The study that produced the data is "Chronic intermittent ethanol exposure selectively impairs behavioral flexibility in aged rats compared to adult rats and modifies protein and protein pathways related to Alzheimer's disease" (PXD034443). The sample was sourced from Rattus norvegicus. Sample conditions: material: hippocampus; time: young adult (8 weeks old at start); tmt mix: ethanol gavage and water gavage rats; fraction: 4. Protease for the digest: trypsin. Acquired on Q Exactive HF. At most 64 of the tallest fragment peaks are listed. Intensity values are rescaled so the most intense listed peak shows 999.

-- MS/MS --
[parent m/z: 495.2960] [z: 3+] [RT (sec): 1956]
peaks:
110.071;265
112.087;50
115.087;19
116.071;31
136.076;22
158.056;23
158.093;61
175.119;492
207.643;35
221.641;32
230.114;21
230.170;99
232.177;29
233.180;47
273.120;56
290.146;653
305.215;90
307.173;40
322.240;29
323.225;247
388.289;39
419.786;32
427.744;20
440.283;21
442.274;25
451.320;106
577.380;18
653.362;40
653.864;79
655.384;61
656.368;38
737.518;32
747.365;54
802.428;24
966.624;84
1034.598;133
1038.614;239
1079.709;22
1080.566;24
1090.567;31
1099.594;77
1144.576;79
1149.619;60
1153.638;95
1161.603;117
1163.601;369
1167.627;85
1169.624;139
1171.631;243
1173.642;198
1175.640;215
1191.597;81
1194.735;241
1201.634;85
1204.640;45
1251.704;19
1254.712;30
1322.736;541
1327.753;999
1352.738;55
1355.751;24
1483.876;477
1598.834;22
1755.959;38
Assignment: [TMTpro]-K[TMTpro]TQLDDR (prob. 50%); or [TMTpro]-K[TMTpro]TQIDDR (prob. 50%)
Mass alone cannot separate the I and L versions.
Observed mass: 1482.866 Da
Peaks accounted for (top candidate):
- 112.087: immonium R-NH3
- 158.093: y1-NH3
- 175.119: y1
- 273.120: y2-NH3
- 290.146: y2
- 305.215: whole tag
- 419.786: b2^2
- 655.384: b6^2
- 737.518: b1
- 747.365: y6
- 966.624: b3
- 1079.709: b4
- 1194.735: b5
- 1483.876: precursor